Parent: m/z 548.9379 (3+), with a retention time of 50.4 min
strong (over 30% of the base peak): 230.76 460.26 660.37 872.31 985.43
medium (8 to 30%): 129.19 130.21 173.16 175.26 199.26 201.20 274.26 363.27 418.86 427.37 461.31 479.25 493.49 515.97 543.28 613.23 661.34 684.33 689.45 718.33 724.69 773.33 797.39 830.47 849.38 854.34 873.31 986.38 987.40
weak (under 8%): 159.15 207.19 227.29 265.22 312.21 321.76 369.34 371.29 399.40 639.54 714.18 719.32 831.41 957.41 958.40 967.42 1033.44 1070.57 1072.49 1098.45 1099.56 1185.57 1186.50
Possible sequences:
* SSHDWTTGLLSPSTR, probability 99%
Precursor error: +0.9 ppm | Bonds covered: 10 of 14 | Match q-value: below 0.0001 | Taxon: Mus musculus | Precursor neutral mass: 1643.792 Da | Residues whose order the peaks leave open: S1-H3, D4-W5, S13-T14
Fragment matches: 159.15 is imm(W) | 175.26 is y1+ | 230.76 is y4++ | 274.26 is y5++ | 312.21 is b3+ | 363.27 is y3+ | 399.40 is b7-H2O++ | 460.26 is y4+ | 461.31 is y4+ M+1 | 493.49 is b9++ | 543.28 is precursor-H2O+++ | 613.23 is b5+ | 660.37 is y6+ | 661.34 is y6+ M+1 | 714.18 is b6+ | 773.33 is y7+ | 830.47 is y8+ | 831.41 is y8+ M+1 | 854.34 is b8-H2O+ | 872.31 is b8+ | 873.31 is b8+ M+1 | 967.42 is b9-H2O+ | 985.43 is b9+ | 986.38 is b9+ M+1 | 1098.45 is b10+ | 1099.56 is b10+ M+1 | 1185.57 is b11+ | 1186.50 is b11+ M+1

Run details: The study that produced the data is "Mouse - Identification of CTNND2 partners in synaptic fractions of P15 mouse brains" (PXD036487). Sample species: Mus musculus. Protease used: trypsin. How were the spectra acquired? On Orbitrap Fusion, using HCD. Fragments were measured at unit resolution, so match them within 0.5 m/z.